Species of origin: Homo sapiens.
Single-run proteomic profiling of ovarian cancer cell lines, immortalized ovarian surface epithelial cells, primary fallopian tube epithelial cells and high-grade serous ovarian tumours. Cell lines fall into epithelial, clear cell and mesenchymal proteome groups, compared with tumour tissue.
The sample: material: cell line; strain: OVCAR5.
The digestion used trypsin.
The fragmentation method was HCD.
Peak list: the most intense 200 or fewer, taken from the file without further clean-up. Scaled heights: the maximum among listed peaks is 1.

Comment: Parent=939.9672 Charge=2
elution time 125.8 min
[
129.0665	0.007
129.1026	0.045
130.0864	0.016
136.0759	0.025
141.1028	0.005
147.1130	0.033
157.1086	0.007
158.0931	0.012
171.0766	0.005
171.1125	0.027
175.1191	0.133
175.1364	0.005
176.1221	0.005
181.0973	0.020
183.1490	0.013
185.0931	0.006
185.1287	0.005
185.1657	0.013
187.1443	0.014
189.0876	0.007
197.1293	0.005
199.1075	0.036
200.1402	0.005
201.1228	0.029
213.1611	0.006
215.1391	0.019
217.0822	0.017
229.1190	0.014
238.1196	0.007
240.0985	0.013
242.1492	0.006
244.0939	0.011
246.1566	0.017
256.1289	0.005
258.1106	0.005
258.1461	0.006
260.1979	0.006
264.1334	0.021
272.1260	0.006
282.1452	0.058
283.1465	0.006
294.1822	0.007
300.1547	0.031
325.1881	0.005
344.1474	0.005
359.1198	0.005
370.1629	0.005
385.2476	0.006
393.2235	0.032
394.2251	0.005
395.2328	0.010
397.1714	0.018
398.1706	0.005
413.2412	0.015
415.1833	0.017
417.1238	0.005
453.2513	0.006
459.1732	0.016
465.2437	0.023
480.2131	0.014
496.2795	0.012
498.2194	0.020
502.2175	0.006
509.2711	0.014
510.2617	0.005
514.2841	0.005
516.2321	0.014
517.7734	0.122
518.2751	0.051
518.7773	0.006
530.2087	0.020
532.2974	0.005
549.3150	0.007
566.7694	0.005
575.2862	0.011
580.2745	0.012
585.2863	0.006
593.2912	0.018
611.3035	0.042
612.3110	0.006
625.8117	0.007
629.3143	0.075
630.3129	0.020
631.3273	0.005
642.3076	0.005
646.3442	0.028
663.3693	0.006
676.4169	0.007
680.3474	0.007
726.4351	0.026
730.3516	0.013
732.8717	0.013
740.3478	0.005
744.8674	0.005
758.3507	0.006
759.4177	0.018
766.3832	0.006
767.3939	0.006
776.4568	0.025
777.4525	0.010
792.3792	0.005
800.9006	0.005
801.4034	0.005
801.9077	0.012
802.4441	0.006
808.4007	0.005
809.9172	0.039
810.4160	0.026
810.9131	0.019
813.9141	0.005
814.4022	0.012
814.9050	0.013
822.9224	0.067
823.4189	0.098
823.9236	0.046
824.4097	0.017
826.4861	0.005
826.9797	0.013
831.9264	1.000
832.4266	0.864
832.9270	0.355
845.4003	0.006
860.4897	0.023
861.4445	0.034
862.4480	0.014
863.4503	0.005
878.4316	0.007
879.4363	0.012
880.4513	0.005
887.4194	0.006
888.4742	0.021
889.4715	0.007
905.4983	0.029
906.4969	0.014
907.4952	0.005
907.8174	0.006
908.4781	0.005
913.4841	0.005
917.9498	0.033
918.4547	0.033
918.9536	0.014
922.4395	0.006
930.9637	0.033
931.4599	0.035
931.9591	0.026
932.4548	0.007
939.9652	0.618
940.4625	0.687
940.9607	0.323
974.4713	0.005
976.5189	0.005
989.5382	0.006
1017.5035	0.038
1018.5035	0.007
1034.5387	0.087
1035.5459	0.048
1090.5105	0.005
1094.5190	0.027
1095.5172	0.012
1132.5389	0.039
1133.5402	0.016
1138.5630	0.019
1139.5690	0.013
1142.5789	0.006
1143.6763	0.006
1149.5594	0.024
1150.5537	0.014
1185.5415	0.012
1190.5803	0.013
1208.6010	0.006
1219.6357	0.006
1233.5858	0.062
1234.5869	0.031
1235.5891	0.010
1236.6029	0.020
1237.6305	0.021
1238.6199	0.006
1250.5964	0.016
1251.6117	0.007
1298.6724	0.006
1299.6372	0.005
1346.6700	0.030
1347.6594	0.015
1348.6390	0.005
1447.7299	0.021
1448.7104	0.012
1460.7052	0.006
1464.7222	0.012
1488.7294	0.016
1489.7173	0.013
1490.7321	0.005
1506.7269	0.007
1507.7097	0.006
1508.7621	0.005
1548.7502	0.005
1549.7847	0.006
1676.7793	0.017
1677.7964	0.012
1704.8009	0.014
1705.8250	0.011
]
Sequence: TDPTTLTDEEINRFAR
Conf.: secure, 99%
PTMs: none
Molecular formula: C79H127N23O30
Calculated monoisotopic mass: 1877.9119 Da
Error: +4.2 ppm
Backbone bonds with an ion: 13 of 15
From protein: C-1-tetrahydrofolate synthase, cytoplasmic (MTHFD1, P11586)
Taxon: Homo sapiens
Neutral mass: 1877.920 Da
Fragment annotation:
- 157.1086: y1-H2O
- 158.0931: y1-NH3
- 171.1125: internal PT-CO
- 175.1191: y1
- 176.1221: y1 isotope
- 181.0973: internal PT-H2O
- 187.1443: internal TL-CO
- 189.0876: a2
- 197.1293: internal TL-H2O
- 199.1075: internal PT
- 215.1391: internal TL
- 217.0822: b2
- 246.1566: y2
- 282.1452: internal PTT-H2O
- 283.1465: internal PTT-H2O isotope
- 300.1547: internal PTT
- 393.2235: y3
- 394.2251: y3 isotope
- 397.1714: b4-H2O
- 398.1706: b4-H2O isotope
- 413.2412: internal PTTL
- 415.1833: b4
- 498.2194: b5-H2O
- 514.2841: internal PTTLT
- 516.2321: b5
- 517.7734: y8++
- 518.2751: y8++ isotope
- 518.7773: y8++ 2nd isotope
- 532.2974: y4-NH3
- 549.3150: y4
- 566.7694: y9-NH3++
- 575.2862: y9++
- 611.3035: b6-H2O
- 612.3110: b6-H2O isotope
- 625.8117: y10++
- 629.3143: b6
- 630.3129: b6 isotope
- 646.3442: y5-NH3
- 663.3693: y5
- 730.3516: b7
- 732.8717: y12++
- 759.4177: y6-NH3
- 776.4568: y6
- 822.9224: y14-H2O++
- 823.4189: y14-NH3++
- 823.9236: y14-NH3++ isotope
- 831.9264: y14++
- 832.4266: y14++ isotope
- 832.9270: y14++ 2nd isotope
- 845.4003: b8
- 880.4513: y15-H2O++
- 888.4742: y7-NH3
- 889.4715: y7-NH3 isotope
- 905.4983: y7
- 906.4969: y7 isotope
- 907.4952: y7 2nd isotope
- 930.9637: parent-H2O++
- 931.4599: parent-H2O++ isotope
- 931.9591: parent-H2O++ 2nd isotope
- 932.4548: parent-H2O++ 3rd isotope
- 939.9652: parent++
- 940.4625: parent++ isotope
- 940.9607: parent++ 2nd isotope
- 1017.5035: y8-NH3
- 1018.5035: y8-NH3 isotope
- 1034.5387: y8
- 1035.5459: y8 isotope
- 1132.5389: y9-NH3
- 1133.5402: y9-NH3 isotope
- 1149.5594: y9
- 1150.5537: y9 isotope
- 1233.5858: y10-NH3
- 1234.5869: y10-NH3 isotope
- 1235.5891: y10-NH3 2nd isotope
- 1250.5964: y10
- 1346.6700: y11-NH3
- 1447.7299: y12-NH3
- 1464.7222: y12
- 1548.7502: y13-NH3
- 1704.8009: b15